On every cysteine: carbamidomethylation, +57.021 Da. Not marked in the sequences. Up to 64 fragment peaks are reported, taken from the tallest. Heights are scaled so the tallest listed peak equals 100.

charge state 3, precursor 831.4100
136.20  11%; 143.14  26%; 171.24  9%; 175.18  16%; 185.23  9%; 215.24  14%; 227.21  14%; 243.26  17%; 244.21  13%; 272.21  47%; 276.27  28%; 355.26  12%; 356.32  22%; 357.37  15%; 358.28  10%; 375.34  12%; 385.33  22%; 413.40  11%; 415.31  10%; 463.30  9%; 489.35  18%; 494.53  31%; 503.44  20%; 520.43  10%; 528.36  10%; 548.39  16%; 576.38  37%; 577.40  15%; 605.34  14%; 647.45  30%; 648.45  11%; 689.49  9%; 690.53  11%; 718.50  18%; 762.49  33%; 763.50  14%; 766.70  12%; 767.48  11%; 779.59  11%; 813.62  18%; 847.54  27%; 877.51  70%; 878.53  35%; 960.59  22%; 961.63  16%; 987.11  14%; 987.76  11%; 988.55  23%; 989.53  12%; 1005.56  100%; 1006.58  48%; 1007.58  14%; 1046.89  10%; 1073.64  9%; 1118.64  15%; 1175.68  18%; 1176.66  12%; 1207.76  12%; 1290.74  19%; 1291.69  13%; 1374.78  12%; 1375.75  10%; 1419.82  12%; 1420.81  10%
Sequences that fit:
- AAEIYGLEILEDGIQDDASNVTR, very strong
Modifications: none
Matched intensity: 71%
Precursor neutral mass: 2491.208 Da
Peak annotations: 136.20 imm(Y); 143.14 b2; 175.18 y1; 272.21 b3; 276.27 y2; 375.34 y3; 385.33 b4; 489.35 y4; 503.44 y9^2; 548.39 b5; 576.38 y5; 577.40 y5 isotope; 605.34 b6; 647.45 y6; 648.45 y6 isotope; 690.53 a7; 718.50 b7; 762.49 y7; 763.50 y7 isotope; 847.54 b8; 877.51 y8; 878.53 y8 isotope; 960.59 b9; 961.63 b9 isotope; 988.55 y9-NH3; 989.53 y9-NH3 isotope; 1005.56 y9; 1006.58 y9 isotope; 1073.64 b10; 1118.64 y10; 1175.68 y11 or y21^2; 1290.74 y12; 1291.69 y12 isotope; 1374.78 b13; 1375.75 b13 isotope; 1419.82 y13; 1420.81 y13 isotope

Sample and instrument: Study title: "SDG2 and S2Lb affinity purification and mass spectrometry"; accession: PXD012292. Organism(s): Arabidopsis thaliana. Conditions of this sample: material: seedlings; time: 10 days old. Cleaved with trypsin. The instrument was Orbitrap Fusion. MS2 resolution: low (0.5 m/z tolerance).